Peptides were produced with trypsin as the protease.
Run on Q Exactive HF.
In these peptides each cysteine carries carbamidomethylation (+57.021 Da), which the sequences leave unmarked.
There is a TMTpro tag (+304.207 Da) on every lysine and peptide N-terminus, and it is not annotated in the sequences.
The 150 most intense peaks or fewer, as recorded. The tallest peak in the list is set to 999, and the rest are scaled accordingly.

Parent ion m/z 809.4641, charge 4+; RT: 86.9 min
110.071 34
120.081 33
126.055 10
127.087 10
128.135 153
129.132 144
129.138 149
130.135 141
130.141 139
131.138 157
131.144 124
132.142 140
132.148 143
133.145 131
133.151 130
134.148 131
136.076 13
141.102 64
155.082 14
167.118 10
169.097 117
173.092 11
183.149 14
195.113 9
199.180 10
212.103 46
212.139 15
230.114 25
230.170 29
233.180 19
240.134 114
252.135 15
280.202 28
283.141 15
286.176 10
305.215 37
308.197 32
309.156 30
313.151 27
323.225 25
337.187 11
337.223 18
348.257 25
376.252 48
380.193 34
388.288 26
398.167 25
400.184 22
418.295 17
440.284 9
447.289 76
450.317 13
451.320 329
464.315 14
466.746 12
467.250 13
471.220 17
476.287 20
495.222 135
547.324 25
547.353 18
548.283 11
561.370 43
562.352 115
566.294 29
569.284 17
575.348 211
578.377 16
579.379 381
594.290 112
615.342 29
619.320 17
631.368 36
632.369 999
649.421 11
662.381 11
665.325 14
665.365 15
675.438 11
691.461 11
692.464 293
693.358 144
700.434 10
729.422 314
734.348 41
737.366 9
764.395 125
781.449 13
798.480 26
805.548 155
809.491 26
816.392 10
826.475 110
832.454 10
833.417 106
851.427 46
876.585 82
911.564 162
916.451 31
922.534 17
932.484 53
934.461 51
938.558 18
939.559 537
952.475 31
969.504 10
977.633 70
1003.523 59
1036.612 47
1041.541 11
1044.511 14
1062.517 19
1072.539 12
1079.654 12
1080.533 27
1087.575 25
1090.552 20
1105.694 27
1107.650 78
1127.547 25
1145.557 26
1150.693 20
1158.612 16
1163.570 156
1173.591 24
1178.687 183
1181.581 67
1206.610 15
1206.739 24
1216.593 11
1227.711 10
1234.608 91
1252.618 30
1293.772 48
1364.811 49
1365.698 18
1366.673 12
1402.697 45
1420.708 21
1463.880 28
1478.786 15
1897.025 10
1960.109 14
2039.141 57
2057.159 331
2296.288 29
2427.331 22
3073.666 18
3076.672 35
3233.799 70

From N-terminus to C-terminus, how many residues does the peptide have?
The peptide has 27 residues.

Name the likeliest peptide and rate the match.
AAQGPPLPAAPPNADVVASTQTALLQK
How sure: 99%

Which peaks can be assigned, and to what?
127.087: int(GP-CO)
128.135: tag reporter
129.132: tag reporter
129.138: tag reporter
130.135: tag reporter
130.141: tag reporter
131.138: tag reporter
131.144: tag reporter
132.142: tag reporter
132.148: tag reporter
133.145: tag reporter
133.151: tag reporter
134.148: tag reporter
141.102: int(PA-CO)
155.082: int(GP)
167.118: int(PP-CO)
169.097: int(PA)
173.092: int(TA)
195.113: int(PP)
212.103: int(PN)
230.114: int(TQ)
240.134: int(PAA)
252.135: int(GPP)
283.141: int(QGP)
286.176: int(TAL)
305.215: tag ion
308.197: int(PPL)
309.156: int(PPN)
337.187: int(PAAP)
348.257: a1
376.252: b1
380.193: int(QGPP)
398.167: int(PNAD)
400.184: int(NADV)
447.289: b2
451.320: y1
476.287: int(PPLPA)
495.222: int(PPNAD)
547.324: int(PPLPAA)
547.353: a3
548.283: int(PAAPPN)
561.370: y2-H2O
562.352: y2-NH3
575.348: b3
579.379: y2
594.290: int(PPNADV)
615.342: b4-NH3
632.369: b4
675.438: y3-NH3
692.464: y3
729.422: b5
798.480: a6
805.548: y4
826.475: b6
876.585: y5
911.564: a7
922.534: b7-NH3
939.559: b7
977.633: y6
1036.612: b8
1079.654: a9
1105.694: y7
1107.650: b9
1150.693: a10
1178.687: b10
1206.739: y8
1293.772: y9
1364.811: y10
1463.880: y11
1960.109: y16
2039.141: y17-H2O
2057.159: y17
2296.288: y20

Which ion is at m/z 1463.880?
m/z: 1463.880 | Ion: y11 | Description: the last 11 residues (VASTQTALLQK), charge 1+

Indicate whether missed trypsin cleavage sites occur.
No missed sites.